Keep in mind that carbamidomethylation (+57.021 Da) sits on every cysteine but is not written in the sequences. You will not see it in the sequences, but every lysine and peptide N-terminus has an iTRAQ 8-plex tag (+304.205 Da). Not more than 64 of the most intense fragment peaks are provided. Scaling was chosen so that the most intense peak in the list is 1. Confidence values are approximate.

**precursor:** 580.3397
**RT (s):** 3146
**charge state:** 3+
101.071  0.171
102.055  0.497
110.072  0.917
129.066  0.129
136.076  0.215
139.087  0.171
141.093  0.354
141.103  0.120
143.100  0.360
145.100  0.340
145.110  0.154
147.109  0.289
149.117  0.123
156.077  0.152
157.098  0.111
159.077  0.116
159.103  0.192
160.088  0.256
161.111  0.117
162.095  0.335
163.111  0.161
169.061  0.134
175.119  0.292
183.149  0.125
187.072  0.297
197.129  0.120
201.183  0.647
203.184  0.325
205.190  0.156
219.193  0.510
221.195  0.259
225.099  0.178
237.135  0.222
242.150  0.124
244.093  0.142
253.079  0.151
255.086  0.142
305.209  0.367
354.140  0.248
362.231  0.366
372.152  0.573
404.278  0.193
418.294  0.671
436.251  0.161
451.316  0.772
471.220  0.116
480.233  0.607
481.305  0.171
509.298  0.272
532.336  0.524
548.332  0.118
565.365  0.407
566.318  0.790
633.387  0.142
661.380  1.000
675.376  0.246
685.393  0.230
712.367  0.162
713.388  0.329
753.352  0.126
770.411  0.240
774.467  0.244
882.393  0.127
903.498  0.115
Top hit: LNEIEGTLNK
Match confidence: 99%
PTMs: only the fixed ones | Chemical formula: C62[13C]14H131N19[15N]2O24 | Calculated monoisotopic mass: 1738.0086 Da | Intensity explained: 24% | Backbone bonds with an ion: 6 of 9 | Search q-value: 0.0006 | From protein: Laminin subunit gamma-1 (LAMC1, P11047) | Position in protein: 1535-1544
Ions assigned:
102.055,Imm-E
305.209,tag ion
418.294,b1+
451.316,y1+
532.336,b2+
548.332,y2-NH3+
633.387,a3+
661.380,b3+
774.467,b4+
903.498,b5+

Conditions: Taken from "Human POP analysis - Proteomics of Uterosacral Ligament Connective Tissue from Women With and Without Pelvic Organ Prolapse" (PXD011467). Taxon: Homo sapiens. The digestion used trypsin. Acquired on Q Exactive.